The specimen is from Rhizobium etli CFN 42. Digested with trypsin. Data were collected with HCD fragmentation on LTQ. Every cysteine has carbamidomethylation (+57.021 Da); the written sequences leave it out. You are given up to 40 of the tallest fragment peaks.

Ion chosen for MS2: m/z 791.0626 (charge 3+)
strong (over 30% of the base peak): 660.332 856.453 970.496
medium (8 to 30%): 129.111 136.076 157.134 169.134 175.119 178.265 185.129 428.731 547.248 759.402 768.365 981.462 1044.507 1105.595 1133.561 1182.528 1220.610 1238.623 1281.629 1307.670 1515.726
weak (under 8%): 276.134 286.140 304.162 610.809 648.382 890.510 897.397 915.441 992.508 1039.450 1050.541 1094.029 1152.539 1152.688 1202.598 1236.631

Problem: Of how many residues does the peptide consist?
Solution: It has 21 residues.

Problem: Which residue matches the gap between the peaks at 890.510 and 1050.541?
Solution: The step is 160.031; cysteine (C) with carbamidomethylation has residue mass 160.031 and matches it.

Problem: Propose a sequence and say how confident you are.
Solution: IAVGGIHIECSTYNPVLNEER
Confidence in the match: 99%

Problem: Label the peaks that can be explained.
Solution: 175.119 (y1) | 304.162 (y2) | 547.248 (y4) | 660.332 (y5) | 759.402 (y6) | 856.453 (y7) | 428.731 (y7++) | 970.496 (y8) | 1133.561 (y9) | 1094.029 (y19++) | 185.129 (b2) | 648.382 (b7) | 890.510 (b9) | 1050.541 (b10) | 1238.623 (b12) | 1515.726 (b14) | 1220.610 (b12-H2O) | 610.809 (b12-H2O++) | 157.134 (a2) | 136.076 (immonium Y)

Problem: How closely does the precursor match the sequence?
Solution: Calculated m/z 791.0619 implies an error of +0.9 ppm.

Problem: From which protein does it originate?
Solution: Microcystinase C (RHE_CH04060, Q2K2Y2), residues 3 to 23.

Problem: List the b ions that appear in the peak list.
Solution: b2, b7, b9, b10, b12 and b14.